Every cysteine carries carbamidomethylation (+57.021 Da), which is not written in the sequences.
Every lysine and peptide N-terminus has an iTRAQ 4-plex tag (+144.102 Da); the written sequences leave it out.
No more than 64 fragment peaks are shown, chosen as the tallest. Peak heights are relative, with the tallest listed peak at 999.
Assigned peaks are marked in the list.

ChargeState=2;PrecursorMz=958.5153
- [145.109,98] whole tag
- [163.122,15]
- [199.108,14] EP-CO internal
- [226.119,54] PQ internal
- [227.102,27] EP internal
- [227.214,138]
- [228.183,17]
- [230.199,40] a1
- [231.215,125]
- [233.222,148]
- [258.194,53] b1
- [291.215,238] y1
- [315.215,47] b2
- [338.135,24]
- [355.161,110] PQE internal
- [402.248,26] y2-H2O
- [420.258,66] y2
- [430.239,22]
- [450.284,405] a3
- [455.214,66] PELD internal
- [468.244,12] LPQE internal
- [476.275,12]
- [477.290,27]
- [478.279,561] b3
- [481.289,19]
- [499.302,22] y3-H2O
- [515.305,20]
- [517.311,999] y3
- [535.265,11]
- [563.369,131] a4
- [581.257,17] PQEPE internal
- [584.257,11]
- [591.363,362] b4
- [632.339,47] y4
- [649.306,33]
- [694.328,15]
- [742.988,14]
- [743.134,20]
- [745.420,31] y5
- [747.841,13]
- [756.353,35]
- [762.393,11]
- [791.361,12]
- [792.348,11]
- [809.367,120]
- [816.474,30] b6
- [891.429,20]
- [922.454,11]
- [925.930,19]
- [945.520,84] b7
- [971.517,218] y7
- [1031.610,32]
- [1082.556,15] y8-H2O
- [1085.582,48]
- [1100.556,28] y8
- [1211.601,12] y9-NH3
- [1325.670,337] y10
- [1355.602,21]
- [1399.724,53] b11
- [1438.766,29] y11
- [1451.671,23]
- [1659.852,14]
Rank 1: IGYLPQEPELDPEK
Estimated confidence: very high
Chemical formula: C82[13C]6H138N18[15N]2O27
Calculated mass: 1915.0182 Da
Cleavages seen: 11 of 13
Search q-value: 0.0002

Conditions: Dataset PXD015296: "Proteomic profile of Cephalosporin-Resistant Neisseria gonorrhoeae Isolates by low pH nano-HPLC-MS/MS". Sampled organism(s): Neisseria gonorrhoeae. Conditions of this sample: material: cells; medium: GC agar; time: 20 h growth; extract: whole-cell lysate, tryptic peptides; itraq channels: reference strain ATCC 49226 (114) and three cephalosporin-resistant clinical isolates (115, 116, 117). Digestion: trypsin. Spectra were acquired on Q Exactive.